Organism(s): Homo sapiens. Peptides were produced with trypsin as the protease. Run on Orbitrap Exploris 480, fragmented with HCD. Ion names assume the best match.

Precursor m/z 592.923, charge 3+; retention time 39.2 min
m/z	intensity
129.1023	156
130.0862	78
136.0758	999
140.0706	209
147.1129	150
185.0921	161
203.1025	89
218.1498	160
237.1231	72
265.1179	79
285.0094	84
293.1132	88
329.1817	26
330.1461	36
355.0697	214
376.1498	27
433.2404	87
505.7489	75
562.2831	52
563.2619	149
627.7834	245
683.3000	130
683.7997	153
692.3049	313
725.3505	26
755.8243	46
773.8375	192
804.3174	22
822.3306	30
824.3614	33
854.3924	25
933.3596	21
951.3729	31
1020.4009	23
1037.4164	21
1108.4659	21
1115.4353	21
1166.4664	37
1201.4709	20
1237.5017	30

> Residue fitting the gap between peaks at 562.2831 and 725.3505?
gap=163.0674; residue=tyrosine (Y); residue mass=163.0633

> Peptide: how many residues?
It has 14 residues.

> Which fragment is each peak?
| m/z | ion |
|---|---|
| 129.1023 | y1-H2O |
| 130.0862 | y1-NH3 |
| 136.0758 | Y immonium |
| 147.1129 | y1 |
| 203.1025 | a2 |
| 218.1498 | y2 |
| 237.1231 | int. TY-CO |
| 265.1179 | int. TY |
| 293.1132 | int. YE |
| 329.1817 | y3-NH3 |
| 376.1498 | b3-H2O |
| 433.2404 | y4 |
| 505.7489 | y8(2+) |
| 562.2831 | y5 |
| 563.2619 | y9(2+) |
| 627.7834 | y10(2+) |
| 683.3000 | y11-H2O(2+) |
| 683.7997 | y11-H2O(2+) iso1 |
| 692.3049 | y11(2+) |
| 725.3505 | y6 |
| 773.8375 | y12(2+) |
| 824.3614 | y13(2+) |
| 854.3924 | y7 |

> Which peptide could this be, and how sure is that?
ETYEEDREYESQAK - 0.99

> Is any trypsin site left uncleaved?
1: after R7.

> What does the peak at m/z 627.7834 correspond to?
mz=627.7834; ion=y10(2+); description=the last 10 residues (EDREYESQAK), charge 2+